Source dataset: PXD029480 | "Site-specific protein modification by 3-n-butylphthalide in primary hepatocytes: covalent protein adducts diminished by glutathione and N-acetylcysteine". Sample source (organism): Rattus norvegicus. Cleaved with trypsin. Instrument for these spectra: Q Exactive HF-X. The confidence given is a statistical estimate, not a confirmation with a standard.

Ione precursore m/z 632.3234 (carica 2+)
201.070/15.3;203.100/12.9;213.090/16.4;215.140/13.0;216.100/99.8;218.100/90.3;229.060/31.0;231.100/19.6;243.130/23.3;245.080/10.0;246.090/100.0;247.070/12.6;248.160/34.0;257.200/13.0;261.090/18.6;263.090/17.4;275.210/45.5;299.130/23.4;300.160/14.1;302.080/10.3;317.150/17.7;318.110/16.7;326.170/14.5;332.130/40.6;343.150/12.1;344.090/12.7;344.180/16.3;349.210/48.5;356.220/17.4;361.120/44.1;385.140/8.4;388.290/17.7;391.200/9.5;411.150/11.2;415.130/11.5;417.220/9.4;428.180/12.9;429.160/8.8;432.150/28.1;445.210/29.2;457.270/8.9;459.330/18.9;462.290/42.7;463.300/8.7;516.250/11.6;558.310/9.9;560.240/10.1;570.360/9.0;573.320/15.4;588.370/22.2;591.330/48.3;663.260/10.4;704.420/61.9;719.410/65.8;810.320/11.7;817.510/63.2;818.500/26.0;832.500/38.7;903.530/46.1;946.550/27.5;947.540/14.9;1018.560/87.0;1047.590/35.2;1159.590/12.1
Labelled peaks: no assignments
Suggested sequence: unassigned